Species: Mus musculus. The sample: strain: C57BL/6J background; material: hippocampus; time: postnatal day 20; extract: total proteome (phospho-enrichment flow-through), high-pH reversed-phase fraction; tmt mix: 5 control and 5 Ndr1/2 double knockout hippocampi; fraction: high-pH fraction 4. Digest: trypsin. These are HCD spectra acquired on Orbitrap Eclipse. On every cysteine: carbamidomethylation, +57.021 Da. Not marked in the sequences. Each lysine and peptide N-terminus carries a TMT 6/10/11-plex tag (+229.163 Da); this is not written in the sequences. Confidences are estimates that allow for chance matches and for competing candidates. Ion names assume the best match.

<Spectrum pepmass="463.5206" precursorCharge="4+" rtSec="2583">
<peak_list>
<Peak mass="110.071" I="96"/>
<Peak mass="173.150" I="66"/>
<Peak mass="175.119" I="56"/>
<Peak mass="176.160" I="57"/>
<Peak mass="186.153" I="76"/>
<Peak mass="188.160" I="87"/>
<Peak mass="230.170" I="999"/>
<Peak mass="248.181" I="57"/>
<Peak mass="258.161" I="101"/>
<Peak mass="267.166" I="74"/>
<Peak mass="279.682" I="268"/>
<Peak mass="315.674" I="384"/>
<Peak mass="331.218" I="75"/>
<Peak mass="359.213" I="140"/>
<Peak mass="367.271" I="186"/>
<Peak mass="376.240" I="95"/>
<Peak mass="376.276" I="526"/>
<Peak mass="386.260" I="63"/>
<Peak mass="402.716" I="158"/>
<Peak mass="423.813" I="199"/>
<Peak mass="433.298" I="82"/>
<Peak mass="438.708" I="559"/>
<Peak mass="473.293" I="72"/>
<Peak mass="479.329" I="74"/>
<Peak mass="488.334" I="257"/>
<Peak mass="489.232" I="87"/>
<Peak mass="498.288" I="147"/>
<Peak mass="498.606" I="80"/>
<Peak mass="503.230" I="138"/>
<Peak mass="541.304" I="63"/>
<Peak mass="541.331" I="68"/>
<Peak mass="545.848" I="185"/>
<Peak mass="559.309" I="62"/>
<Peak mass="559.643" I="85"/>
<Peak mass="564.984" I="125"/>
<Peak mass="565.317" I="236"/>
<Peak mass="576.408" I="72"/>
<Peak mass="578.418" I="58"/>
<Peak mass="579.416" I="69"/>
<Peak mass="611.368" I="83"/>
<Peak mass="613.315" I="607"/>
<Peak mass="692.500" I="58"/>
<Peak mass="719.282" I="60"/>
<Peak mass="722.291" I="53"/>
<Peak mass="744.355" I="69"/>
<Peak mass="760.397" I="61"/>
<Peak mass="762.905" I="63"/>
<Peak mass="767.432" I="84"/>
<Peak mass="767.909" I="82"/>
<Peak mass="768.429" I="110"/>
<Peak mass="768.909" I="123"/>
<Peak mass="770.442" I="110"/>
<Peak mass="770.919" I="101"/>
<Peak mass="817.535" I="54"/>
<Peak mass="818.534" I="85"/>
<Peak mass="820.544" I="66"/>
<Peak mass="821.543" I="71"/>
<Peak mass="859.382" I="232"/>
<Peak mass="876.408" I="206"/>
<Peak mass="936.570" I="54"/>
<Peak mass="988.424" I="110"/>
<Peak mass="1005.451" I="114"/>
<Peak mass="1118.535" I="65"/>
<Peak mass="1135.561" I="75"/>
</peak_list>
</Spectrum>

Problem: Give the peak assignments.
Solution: 376.276 y(1) +K, 367.271 y(2)^2 +K, 423.813 y(3)^2 +L, 488.334 y(4)^2 +E, 545.848 y(5)^2 +D, 611.368 y(6)^2 +M, 498.288 y(8)^3 +RD, 359.213 b(1) +E, 258.161 b(2)^2 +R, 315.674 b(3)^2 +D, 876.408 b(5) +MD, 438.708 b(5)^2, 1005.451 b(6) +E, 503.230 b(6)^2, 1118.535 b(7) +L, 479.329 y(4)-H2O^2, 613.315 b(3)-NH3, 744.355 b(4)-NH3, 859.382 b(5)-NH3, 988.424 b(6)-NH3, 331.218 a(1), 230.170 whole tag

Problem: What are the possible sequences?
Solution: ERDMDELKK
Conf.: 0.99

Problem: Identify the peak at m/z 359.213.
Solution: For m/z 359.213, the assignment is b(1): the first residue (E), charge 1+.

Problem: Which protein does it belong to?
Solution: Sodium/potassium-transporting ATPase subunit alpha-1 (Atp1a1, Q8VDN2), residues 29 to 37.

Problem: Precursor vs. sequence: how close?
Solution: The error is -0.4 ppm, given a calculated m/z of 463.5208.

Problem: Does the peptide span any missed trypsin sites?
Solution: 2, on the C-terminal side of R2 and K8.